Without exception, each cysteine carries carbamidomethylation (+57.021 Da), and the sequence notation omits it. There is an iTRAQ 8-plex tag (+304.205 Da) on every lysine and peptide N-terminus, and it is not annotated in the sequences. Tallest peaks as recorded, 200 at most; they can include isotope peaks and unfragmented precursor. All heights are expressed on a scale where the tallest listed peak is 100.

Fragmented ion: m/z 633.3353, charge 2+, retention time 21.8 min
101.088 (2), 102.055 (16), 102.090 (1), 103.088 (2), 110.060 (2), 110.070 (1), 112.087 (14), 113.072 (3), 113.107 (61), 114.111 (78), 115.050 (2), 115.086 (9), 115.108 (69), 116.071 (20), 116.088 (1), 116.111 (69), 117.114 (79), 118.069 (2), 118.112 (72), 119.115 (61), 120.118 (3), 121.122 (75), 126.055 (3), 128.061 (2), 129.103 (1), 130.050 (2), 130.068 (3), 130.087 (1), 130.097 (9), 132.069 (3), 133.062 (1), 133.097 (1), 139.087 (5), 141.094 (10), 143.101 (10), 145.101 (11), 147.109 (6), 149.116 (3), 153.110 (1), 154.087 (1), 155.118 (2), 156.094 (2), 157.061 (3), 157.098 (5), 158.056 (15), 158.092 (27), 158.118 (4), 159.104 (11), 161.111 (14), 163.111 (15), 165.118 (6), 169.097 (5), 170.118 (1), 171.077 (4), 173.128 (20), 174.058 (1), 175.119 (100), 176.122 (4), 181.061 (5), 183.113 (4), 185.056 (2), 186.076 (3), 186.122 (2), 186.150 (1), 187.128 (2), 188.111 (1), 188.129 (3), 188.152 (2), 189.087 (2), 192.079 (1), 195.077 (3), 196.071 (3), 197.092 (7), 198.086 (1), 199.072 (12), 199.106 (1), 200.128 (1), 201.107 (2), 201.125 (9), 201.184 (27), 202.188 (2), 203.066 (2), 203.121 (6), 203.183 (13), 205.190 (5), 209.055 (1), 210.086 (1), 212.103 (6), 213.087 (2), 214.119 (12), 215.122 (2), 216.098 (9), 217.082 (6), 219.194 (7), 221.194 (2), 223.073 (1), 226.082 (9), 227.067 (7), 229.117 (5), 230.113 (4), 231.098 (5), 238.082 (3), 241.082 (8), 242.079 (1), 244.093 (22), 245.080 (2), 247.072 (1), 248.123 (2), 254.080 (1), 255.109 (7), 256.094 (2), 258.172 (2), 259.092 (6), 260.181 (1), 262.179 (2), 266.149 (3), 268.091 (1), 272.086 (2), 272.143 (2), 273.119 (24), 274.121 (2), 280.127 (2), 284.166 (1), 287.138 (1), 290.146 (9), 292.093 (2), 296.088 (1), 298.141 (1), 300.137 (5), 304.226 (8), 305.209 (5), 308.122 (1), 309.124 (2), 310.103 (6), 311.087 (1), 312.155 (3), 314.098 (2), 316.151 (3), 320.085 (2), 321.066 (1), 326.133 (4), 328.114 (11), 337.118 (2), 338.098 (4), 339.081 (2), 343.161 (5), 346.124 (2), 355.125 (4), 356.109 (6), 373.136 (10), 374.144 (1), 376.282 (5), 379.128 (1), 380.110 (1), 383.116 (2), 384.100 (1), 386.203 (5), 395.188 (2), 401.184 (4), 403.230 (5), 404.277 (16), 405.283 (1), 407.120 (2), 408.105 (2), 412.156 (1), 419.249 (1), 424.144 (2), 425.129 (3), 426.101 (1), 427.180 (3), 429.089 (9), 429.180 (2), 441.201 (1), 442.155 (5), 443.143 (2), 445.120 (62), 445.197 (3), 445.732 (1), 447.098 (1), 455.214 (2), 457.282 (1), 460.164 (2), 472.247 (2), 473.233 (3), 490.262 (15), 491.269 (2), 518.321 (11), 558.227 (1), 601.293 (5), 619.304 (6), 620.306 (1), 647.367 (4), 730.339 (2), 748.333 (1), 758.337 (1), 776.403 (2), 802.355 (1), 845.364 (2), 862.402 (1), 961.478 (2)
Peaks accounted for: y1 (175.119); y2 (290.146); y3 (403.230); y4 (490.262); y5 (619.304); b1 (404.277); b2 (518.321); b3 (647.367); b4 (776.403); y1-17 (158.092); y2-17 (273.119); y3-17 (386.203); y4-18 (472.247); y4-17 (473.233); y5-18 (601.293); y6-18 (730.339); y7-17 (845.364); a1 (376.282); SLD-18 internal (298.141); SLD internal (316.151); EES-18 internal (328.114); EES internal (346.124); NEE-18 internal (355.125); NEE internal (373.136); ESLD internal (445.197); NEES internal (460.164); E immonium (102.055); R-17 immonium (112.087); cleaved tag (305.209); reporter (113.107); reporter (114.111); reporter (115.108); reporter (116.111); reporter (117.114); reporter (118.112); reporter (119.115); reporter (120.118); reporter (121.122); y1 M+1 (176.122); y2-17 M+1 (274.121); NEE internal M+1 (374.144); b1 M+1 (405.283); y4 M+1 (491.269); y5 M+1 (620.306)
Top candidate: VNEESLDR
Confidence: 99%
Modified residues: only the fixed ones
Chemical formula: C45[13C]7H88N15[15N]O20
Theoretical neutral mass: 1264.6566 Da
Precursor error: -0.4 ppm
Explained intensity: 57%
Backbone bonds with an ion: 7 of 7
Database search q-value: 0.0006
Measured neutral mass: 1264.656 Da
Order not fixed by the main ion series: none

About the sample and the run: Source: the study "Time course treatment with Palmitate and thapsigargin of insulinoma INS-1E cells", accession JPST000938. Source organism: Rattus rattus. Sample details: material: INS-1E insulinoma cells; strain: INS-1E. The protein sample was treated with trypsin for digestion. Note that the data were acquired on LTQ Orbitrap Velos with HCD fragmentation.